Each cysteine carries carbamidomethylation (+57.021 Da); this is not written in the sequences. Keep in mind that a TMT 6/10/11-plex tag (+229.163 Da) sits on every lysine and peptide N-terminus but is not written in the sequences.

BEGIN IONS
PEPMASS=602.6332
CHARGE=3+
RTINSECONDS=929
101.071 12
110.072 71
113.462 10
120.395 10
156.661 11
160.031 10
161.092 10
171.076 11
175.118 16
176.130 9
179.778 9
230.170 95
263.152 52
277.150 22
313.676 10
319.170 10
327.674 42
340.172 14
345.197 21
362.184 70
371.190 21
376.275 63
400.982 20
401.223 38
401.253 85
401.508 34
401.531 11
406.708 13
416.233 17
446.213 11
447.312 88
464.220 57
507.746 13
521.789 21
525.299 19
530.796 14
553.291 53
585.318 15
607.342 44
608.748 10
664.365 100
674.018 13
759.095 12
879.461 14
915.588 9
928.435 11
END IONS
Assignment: DAHTSADSQGCAK
Confidence: very high
Modifications: only the fixed ones
Cleavages seen: 11 of 12
From protein: Shroom family member 3 (Shroom3, A0ABK0LXV9)
Measured neutral mass: 1804.878 Da
Residues whose order the peaks leave open: S8-Q9
Peak labels:
101.071  immonium Q
110.072  immonium H
230.170  whole tag
277.150  b3++
327.674  b4++
345.197  b1
362.184  b5-H2O++
371.190  b5++
376.275  y1
406.708  b6++
416.233  b2
447.312  y2
464.220  b7++
525.299  a3
553.291  b3
607.342  y3
664.365  y4
879.461  y6

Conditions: Species of origin: Rattus norvegicus. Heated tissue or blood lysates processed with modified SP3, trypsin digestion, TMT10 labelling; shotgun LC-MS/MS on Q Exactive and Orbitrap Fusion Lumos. The protein sample was treated with trypsin for digestion. Frag. method: HCD.